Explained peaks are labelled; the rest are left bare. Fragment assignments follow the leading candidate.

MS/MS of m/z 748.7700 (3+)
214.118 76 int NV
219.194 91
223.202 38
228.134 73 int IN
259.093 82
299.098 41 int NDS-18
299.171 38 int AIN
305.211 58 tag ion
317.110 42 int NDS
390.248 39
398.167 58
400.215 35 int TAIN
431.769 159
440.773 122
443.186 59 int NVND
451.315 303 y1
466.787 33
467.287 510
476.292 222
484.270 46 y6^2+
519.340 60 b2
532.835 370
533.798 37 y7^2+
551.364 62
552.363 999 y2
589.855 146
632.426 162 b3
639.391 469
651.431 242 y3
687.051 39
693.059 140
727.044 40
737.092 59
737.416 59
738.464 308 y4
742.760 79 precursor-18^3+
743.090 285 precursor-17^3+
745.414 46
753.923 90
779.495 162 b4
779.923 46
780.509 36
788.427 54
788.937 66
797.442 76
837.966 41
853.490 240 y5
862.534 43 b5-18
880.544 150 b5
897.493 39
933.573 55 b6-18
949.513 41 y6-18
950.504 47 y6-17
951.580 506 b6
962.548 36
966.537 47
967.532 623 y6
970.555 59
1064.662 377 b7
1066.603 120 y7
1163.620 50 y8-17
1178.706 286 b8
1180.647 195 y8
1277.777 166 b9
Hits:
#1 (itraq8)-TLLFTAINVNDSVTK(itraq8) [confident]
Modified residues: an iTRAQ 8-plex tag on the N-terminus and an iTRAQ 8-plex tag on K15
Chemical formula: C87[13C]14H170N24[15N]2O30
Monoisotopic mass: 2243.2987 Da
Error: -4.7 ppm
Bond coverage: 13 of 14
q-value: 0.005
From protein: Adenosylhomocysteinase (PHATRDRAFT_18319, B7FT14)
Location: 219-233
Taxon: Phaeodactylum tricornutum
Measured neutral mass: 2243.288 Da
Residues whose order the peaks leave open: T1-L2

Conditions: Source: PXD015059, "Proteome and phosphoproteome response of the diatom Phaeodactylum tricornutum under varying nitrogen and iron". Sampled organism(s): Phaeodactylum tricornutum. Recorded for this sample: material: cells. The proteins had been digested by trypsin. MS used: LTQ Orbitrap Velos.